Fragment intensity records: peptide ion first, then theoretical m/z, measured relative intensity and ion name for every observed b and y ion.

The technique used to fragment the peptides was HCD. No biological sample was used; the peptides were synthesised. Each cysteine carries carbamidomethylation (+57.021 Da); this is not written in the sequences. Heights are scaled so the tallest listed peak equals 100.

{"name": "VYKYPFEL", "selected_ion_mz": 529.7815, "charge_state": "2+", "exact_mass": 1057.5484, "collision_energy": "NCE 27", "peaks": [[132.102,45,"y1"],[261.145,8,"y2"],[263.139,22,"b2"],[326.179,3,"b5++"],[391.234,4,"b3"],[399.713,3,"b6++"],[464.234,7,"b7++"],[505.266,54,"y4"],[554.297,20,"b4"],[651.350,8,"b5"],[668.329,30,"y5"],[796.424,100,"y6"],[798.419,22,"b6"],[927.461,22,"b7"],[959.487,68,"y7"]]}

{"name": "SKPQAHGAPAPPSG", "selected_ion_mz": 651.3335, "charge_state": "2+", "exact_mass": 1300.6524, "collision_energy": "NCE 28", "peaks": [[216.134,9,"b2"],[260.124,15,"y3"],[357.177,100,"y4"],[389.204,3,"b8++"],[428.214,2,"y5"],[437.730,4,"b9++"],[473.249,14,"b10++"],[512.283,2,"b5"],[521.775,21,"b11++"],[525.267,8,"y6"],[543.770,9,"y12++"],[570.301,6,"b12++"],[613.817,6,"b13++"],[649.342,5,"b6"],[653.325,2,"y8"],[706.363,2,"b7"],[777.400,16,"b8"],[790.384,3,"y9"],[861.421,2,"y10"],[874.453,2,"b9"],[945.490,64,"b10"],[1042.543,4,"b11"],[1086.533,18,"y12"]]}

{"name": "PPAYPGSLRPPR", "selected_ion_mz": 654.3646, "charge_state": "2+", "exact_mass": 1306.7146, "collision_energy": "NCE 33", "peaks": [[175.119,11,"y1"],[195.113,7,"b2"],[266.150,20,"b3"],[272.172,3,"y2"],[369.224,23,"y3"],[429.213,35,"b4"],[440.262,12,"y8++"],[521.793,7,"y9++"],[525.326,2,"y4"],[557.312,8,"y10++"],[605.838,100,"y11++"],[638.410,2,"y5"],[782.463,3,"y7"],[879.516,48,"y8"],[939.505,9,"b9"],[1042.579,6,"y9"],[1113.616,6,"y10"],[1210.669,8,"y11"]]}

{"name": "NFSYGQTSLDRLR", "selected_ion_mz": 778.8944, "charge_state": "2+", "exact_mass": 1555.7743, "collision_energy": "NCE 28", "peaks": [[175.119,52,"y1"],[262.119,49,"b2"],[288.203,20,"y2"],[349.151,20,"b3"],[444.304,100,"y3"],[494.780,3,"y8++"],[512.214,2,"b4"],[523.291,6,"y9++"],[559.331,3,"y4"],[569.235,4,"b5"],[604.823,17,"y10++"],[648.339,34,"y11++"],[672.415,2,"y5"],[697.294,7,"b6"],[721.873,18,"y12++"],[759.447,6,"y6"],[798.342,6,"b7"],[860.495,9,"y7"],[1045.575,13,"y9"],[1113.485,17,"b10"],[1208.638,2,"y10"],[1269.586,8,"b11"],[1295.670,4,"y11"],[1382.670,17,"b12"]]}